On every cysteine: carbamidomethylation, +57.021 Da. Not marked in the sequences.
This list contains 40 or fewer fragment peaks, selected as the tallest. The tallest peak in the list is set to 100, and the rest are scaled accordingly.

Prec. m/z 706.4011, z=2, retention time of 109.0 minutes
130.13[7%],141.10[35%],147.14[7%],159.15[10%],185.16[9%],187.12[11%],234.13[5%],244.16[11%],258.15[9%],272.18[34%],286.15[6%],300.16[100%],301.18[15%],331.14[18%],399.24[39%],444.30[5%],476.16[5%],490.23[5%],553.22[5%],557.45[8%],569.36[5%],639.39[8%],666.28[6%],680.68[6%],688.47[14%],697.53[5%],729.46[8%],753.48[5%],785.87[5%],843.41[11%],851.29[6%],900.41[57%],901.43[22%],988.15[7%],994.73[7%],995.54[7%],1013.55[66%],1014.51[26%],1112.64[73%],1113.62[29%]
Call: IWVLGNGDLLSPK (prob. 0.99)
PTMs: none
Molecular formula: C66H106N16O18
Monoisotopic mass: 1410.7871 Da
Error: +0.4 ppm
Cleavages seen: 10 of 12
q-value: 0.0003
Species: Danio rerio
Precursor neutral mass: 1410.788 Da
Fragment ions: 130.13 y1-NH3 | 147.14 y1 | 159.15 immonium W | 244.16 y2 | 272.18 a2 | 300.16 b2 | 331.14 y3 | 399.24 b3 | 444.30 y4 | 557.45 y5 | 569.36 b5 | 666.28 b6-NH3 | 697.53 precursor-H2O²⁺ | 729.46 y7 | 843.41 y8 | 900.41 y9 | 901.43 y9 13C | 1013.55 y10 | 1014.51 y10 13C | 1112.64 y11 | 1113.62 y11 13C

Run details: Species: Danio rerio. Experimental condition: material: extracellular vesicles. The protease used was trypsin. MS/MS on LTQ Orbitrap, fragmentation by HCD. Expect fragment mass errors of up to 0.5 m/z.